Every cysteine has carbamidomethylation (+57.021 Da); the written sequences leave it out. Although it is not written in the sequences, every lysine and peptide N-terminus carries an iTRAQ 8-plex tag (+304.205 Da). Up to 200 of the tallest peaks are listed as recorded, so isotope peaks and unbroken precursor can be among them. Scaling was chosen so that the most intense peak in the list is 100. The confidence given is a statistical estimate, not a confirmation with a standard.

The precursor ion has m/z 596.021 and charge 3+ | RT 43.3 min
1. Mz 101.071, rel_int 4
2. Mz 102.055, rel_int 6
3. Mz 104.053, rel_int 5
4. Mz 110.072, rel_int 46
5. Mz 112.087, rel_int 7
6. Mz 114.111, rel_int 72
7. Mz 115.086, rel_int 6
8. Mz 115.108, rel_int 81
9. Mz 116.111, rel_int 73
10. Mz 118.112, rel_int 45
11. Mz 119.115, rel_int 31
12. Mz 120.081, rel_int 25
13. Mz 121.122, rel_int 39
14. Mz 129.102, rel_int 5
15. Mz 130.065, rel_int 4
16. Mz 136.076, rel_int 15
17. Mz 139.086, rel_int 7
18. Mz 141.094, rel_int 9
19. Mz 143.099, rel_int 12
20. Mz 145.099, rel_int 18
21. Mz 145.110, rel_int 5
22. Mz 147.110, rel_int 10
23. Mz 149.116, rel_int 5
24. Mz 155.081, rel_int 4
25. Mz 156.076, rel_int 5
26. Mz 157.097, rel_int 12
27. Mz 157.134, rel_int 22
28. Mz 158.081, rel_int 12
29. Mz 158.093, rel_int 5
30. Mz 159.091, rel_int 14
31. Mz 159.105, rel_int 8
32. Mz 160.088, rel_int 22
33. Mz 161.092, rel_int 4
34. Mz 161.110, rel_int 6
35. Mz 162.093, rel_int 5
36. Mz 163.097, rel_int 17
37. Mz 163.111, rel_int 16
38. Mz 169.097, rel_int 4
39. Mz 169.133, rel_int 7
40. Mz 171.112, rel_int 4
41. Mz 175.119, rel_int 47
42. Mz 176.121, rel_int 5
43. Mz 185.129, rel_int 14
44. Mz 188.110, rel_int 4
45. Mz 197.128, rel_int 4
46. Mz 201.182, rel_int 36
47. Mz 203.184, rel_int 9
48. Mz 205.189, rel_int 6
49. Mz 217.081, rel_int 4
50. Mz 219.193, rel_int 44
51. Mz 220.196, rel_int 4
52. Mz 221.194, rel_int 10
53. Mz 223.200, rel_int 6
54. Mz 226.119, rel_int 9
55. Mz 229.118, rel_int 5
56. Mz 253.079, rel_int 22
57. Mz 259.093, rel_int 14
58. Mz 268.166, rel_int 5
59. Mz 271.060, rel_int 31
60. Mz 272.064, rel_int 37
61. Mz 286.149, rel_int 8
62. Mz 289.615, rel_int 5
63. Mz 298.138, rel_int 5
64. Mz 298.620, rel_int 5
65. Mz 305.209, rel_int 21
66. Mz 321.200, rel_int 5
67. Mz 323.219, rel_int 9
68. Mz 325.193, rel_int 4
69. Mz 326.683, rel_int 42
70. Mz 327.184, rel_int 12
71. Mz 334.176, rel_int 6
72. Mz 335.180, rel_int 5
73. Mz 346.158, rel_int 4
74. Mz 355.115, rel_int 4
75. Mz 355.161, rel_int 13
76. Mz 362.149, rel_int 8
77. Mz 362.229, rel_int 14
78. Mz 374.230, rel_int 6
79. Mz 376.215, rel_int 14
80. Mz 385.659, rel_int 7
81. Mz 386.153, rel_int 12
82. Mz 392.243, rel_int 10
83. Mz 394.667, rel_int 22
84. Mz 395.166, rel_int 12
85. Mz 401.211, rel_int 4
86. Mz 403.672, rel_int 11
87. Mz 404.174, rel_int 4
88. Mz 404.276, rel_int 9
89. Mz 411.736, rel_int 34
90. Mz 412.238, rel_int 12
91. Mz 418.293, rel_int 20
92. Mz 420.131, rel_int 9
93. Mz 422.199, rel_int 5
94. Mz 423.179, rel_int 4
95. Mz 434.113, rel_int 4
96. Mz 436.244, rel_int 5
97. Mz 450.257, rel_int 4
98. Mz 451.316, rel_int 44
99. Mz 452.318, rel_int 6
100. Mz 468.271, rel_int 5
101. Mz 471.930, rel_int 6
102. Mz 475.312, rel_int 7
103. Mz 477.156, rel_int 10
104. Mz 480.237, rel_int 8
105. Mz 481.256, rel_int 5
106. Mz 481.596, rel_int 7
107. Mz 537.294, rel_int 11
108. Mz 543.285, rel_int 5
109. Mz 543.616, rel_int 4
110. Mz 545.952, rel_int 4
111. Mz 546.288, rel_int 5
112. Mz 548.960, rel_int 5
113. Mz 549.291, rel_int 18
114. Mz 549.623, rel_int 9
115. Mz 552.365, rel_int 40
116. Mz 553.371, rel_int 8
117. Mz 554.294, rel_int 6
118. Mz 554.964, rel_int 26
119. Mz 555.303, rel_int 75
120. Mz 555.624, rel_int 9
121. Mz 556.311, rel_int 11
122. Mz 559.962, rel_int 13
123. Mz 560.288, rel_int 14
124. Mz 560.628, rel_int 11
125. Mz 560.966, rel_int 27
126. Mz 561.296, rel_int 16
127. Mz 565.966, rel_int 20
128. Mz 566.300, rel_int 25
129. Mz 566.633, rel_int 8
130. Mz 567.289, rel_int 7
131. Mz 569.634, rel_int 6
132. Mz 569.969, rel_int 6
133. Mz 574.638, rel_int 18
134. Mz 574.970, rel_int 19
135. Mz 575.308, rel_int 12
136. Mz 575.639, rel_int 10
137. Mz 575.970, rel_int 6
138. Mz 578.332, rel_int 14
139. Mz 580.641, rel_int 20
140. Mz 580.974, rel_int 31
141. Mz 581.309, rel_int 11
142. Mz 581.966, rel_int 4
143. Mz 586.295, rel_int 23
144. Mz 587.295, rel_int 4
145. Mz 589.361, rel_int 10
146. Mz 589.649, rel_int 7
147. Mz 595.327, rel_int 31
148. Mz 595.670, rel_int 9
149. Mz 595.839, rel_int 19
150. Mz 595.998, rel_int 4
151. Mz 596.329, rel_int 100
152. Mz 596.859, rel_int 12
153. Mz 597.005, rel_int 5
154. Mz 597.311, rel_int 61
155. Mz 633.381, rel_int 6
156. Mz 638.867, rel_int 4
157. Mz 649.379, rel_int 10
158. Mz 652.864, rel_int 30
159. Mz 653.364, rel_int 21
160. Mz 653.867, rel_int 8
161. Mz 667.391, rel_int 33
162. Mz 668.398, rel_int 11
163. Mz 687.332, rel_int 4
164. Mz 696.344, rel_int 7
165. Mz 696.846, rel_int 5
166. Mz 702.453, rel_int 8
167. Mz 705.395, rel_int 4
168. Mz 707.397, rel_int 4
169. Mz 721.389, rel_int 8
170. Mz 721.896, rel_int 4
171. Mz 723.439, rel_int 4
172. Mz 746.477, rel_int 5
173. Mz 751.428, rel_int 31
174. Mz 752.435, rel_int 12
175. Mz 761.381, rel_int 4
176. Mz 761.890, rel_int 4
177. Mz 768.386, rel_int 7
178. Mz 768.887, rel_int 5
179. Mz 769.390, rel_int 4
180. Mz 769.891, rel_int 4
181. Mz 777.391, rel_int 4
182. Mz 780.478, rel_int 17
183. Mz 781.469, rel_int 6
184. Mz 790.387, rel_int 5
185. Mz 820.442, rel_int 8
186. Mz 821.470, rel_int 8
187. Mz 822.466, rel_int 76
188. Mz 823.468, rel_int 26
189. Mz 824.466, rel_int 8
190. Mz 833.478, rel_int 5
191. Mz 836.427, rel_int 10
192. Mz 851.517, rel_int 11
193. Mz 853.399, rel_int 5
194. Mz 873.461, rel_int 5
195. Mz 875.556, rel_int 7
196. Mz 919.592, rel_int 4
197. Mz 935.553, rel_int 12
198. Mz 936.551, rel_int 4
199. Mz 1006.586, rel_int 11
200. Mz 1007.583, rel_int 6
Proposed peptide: SYPVAIALDTK (confidence 99%)
Chemical formula: C68[13C]14H136N18[15N]2O23; Calculated monoisotopic mass: 1785.0498 Da; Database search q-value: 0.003; Observed mass: 1785.041 Da; Stretches of unproven order: P3-V4
Fragment assignments: 114.111 [reporter], 115.108 [reporter], 116.111 [reporter], 118.112 [reporter], 119.115 [reporter], 121.122 [reporter], 136.076 [Y immonium], 268.166 [internal-PVA], 325.193 [y3-H2O 2+], 392.243 [b1], 451.316 [y1], 452.318 [y1 isotope], 537.294 [b2-H2O], 552.365 [y2], 553.371 [y2 isotope], 555.303 [b2], 556.311 [b2 isotope], 649.379 [y3-H2O], 667.391 [y3], 668.398 [y3 isotope], 751.428 [b4], 752.435 [b4 isotope], 780.478 [y4], 822.466 [b5], 823.468 [b5 isotope], 824.466 [b5 2nd isotope], 851.517 [y5], 935.553 [b6], 936.551 [b6 isotope], 1006.586 [b7], 1007.583 [b7 isotope]

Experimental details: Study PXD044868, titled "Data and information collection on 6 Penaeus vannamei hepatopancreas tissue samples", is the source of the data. organism=Penaeus vannamei. Proteins were subjected to digestion with trypsin. The mass spectrometer was Q Exactive HF.